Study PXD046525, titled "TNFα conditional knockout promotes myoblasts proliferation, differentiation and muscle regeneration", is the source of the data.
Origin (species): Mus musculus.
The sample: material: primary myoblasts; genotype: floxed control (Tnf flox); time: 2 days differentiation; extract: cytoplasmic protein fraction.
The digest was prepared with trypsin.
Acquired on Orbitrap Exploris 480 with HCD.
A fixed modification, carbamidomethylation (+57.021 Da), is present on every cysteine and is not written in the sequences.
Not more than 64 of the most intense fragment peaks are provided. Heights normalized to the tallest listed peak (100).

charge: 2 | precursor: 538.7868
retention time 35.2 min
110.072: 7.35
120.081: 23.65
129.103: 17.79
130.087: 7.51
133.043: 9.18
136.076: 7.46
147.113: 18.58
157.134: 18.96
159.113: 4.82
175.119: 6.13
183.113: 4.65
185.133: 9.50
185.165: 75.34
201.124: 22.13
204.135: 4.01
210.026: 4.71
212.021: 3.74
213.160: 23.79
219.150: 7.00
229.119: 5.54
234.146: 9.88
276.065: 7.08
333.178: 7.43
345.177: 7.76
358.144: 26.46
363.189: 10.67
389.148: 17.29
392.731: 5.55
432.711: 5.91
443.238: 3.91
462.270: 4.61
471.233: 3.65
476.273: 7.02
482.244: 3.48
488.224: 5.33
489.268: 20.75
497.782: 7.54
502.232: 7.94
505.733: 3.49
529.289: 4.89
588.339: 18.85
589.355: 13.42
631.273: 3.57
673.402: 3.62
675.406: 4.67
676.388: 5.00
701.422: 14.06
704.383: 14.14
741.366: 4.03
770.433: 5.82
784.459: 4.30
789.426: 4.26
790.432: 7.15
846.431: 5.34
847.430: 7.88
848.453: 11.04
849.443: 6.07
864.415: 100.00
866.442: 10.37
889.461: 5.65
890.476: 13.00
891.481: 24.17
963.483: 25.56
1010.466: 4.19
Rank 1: IVCDLIESK
How sure: 99%
Modified residues: only the fixed ones
Formula: C46H81N11O16S
Precursor mass error: +0.6 ppm
Intensity explained: 53%
Cleavages seen: 8 of 8
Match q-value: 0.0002
Ion assignments: y1-H2O+ = 129.10, y1-NH3+ = 130.09, imm C(cam) = 133.04, y1+ = 147.11, a2+ = 185.17, DL-CO internal = 201.12, b2+ = 213.16, DL internal = 229.12, y2+ = 234.15, CD internal = 276.07, y3-H2O+ = 345.18, y3+ = 363.19, CDL internal = 389.15, y7++ = 432.71, y4+ = 476.27, y8++ = 482.24, CDLI internal = 502.23, y5+ = 589.36, y6+ = 704.38, y7+ = 864.42, y8+ = 963.48